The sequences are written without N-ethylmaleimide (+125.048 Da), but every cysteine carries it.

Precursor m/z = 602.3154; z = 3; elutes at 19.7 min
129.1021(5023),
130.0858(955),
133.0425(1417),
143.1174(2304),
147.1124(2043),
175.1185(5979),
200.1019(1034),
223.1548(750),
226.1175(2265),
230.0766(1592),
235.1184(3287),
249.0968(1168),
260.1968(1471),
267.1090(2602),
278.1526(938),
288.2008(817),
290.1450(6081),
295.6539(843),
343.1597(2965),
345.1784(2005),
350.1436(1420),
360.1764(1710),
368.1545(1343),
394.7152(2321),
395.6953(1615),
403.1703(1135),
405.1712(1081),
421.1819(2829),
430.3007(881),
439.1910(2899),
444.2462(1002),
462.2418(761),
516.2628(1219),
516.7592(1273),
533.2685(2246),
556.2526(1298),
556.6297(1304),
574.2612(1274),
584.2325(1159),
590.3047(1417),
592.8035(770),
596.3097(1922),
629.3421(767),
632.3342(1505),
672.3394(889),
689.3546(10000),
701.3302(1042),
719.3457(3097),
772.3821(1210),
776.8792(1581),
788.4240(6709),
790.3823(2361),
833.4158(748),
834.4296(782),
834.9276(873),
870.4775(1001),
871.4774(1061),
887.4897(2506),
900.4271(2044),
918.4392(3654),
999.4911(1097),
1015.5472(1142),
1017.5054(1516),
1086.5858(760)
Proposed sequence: HPQVQEAQVVGVKDDR
Est. probability: 99%
PTMs: none | Elemental formula: C76H125N25O26 | Calculated monoisotopic mass: 1803.9228 Da | Bonds covered: 14 of 15 | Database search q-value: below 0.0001 | Order not shown by the fragments: Q3-V4
Assignments: y1 (175.12), int. AQ (200.10), int. PQ (226.12), b2 (235.12), y2 (290.15), b5++ (295.65), y6++ (345.18), b6++ (360.18), y7++ (394.72), b7++ (395.70), y3 (405.17), y8++ (444.25), b4 (462.24), y4 (533.27), y15+++ (556.63), b5 (590.30), p-H2O+++ (596.31), y5 (632.33), y12++ (672.34), y6 (689.35), b6-H2O (701.33), b6 (719.35), y7 (788.42), b7 (790.38), y15++ (834.43), y15++ isotope (834.93), y8 (887.49), b8-H2O (900.43), b8 (918.44), b9-H2O (999.49), y9 (1015.55), b9 (1017.51), y10 (1086.59)

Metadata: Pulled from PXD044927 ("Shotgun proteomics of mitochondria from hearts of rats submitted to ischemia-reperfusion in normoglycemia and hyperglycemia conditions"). Source organism: Rattus norvegicus. Recorded for this sample: material: cardiac mitochondria; treatment: ex vivo ischemia-reperfusion; medium: hyperglycemic Krebs-Henseleit buffer. Enzymatic digestion was performed using trypsin. The instrument used was Q Exactive HF.